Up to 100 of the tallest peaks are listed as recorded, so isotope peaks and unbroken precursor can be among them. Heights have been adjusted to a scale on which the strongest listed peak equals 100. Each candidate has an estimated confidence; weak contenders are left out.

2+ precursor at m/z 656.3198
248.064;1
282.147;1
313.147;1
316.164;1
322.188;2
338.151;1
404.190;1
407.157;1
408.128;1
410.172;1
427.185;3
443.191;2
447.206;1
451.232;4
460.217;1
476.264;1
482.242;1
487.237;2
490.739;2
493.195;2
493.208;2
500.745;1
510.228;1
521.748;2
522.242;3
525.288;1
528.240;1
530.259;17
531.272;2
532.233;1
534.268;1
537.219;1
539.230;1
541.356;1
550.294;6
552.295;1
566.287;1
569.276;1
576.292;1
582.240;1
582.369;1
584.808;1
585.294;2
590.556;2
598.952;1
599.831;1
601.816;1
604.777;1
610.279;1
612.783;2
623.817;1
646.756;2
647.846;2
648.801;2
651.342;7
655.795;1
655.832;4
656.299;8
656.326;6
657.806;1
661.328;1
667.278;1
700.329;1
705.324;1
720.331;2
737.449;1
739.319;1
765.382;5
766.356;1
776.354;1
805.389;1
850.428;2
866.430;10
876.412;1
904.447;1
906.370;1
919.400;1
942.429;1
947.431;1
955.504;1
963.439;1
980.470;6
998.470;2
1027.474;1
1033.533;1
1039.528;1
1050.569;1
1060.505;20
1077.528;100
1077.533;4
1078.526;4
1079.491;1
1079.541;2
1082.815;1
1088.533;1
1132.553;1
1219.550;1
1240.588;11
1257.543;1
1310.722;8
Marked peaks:
  313.147 PNT internal
  322.188 y2
  451.232 y3
  490.739 y8++
  528.240 PNTNT internal
  530.259 y9-H2O++
  550.294 y4
  651.342 y5
  765.382 y6
  866.430 y7
  963.439 y8-NH3
  980.470 y8
  1060.505 y9-NH3
  1077.533 y9
  1240.588 y10
Proposed peptide: AYPNTNTVEFR [high]
Precursor error: -0.4 ppm | Matched intensity: 30% | Backbone bonds with an ion: 9 of 10 | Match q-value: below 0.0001 | Protein match: Uncharacterized protein (Amuc_2023, B2UP62) | Location: 135-145 | Taxon: Akkermansia muciniphila | Measured neutral mass: 1310.625 Da | Residues whose order the peaks leave open: F10-R11

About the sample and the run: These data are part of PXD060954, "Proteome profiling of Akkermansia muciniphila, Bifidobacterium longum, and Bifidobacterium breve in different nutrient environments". Sample origin: Akkermansia muciniphila ATCC BAA-835. The sample: strain: ATCC BAA-835; treatment: monoculture; medium: BHI base medium; material: cell pellet; time: 24 h. Digestion of the proteins employed trypsin. Tandem mass spectra were obtained on timsTOF Pro.